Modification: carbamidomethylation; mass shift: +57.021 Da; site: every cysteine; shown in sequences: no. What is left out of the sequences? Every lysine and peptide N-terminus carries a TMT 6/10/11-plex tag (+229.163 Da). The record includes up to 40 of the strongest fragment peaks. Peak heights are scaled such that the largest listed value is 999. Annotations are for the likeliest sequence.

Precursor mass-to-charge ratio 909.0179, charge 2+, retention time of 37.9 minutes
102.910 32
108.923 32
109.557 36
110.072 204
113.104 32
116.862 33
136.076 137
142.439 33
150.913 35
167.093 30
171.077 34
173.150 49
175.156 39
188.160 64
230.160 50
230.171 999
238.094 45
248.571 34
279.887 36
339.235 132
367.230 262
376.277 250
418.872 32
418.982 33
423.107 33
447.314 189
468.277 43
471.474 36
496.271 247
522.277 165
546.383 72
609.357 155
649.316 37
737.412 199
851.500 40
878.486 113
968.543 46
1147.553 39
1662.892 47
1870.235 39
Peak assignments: y1 +K = 376.277 | y2 +A = 447.314 | y3 +V = 546.383 | b1 +H = 367.230 | b2 +E = 496.271 | b3 +I = 609.357 | b4 +Q = 737.412 | a1 = 339.235 | a2 = 468.277 | imm. H = 110.072 | imm. Y = 136.076 | whole tag = 230.171
Assignment: HEIQIYEEVAK, 0.99
PTMs: only the fixed ones
Molecular formula: C77[13C]8H135N17[15N]2O24
Mass error: +4.2 ppm
Share of listed intensity explained: 69%
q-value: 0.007
From protein: Protein PALS2 (Pals2, Q9JLB0)
Residues: 335-345
Precursor neutral mass: 1816.021 Da

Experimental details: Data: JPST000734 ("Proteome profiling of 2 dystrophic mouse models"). Sample species: Mus musculus. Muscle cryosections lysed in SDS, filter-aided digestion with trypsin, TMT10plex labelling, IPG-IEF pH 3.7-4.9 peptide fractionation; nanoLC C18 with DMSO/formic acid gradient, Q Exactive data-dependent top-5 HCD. Conditions of this sample: strain: C57BL/6 background; material: tibialis anterior muscle; health: mixed: healthy and Duchenne muscular dystrophy models; time: 80 weeks of age; multiplexed genotypes: wild type, mdx, mdx52 (3 mice each); fraction: IEF fraction 66. The sample was digested using trypsin. MS2 spectra: HCD, acquired on Q Exactive.